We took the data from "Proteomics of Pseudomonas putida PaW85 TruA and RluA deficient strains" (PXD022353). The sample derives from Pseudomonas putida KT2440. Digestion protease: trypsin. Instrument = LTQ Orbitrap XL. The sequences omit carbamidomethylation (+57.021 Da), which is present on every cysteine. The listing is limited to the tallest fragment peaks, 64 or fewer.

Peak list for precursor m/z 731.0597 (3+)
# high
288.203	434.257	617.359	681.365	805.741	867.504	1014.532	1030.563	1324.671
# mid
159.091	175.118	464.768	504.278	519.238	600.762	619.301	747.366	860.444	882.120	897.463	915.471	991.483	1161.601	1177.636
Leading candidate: RGLPAADFSVFYHLLSIER
ID confidence: 0.90
Modified residues: none | Formula: C102H155N27O27 | Precursor mass error: -0.6 ppm | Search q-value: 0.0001 | Source protein: NADH-quinone oxidoreductase subunit C/D (nuoC, Q88FH5) | Residues: 83-101 | Organism: Pseudomonas putida
Matched peaks: 175.118 is y1, 434.257 is y7^2, 504.278 is y4, 617.359 is y5, 681.365 is b7, 867.504 is y7, 897.463 is b9-H2O, 915.471 is b9, 1014.532 is b10, 1030.563 is y8, 1161.601 is b11, 1177.636 is y9, 1324.671 is b12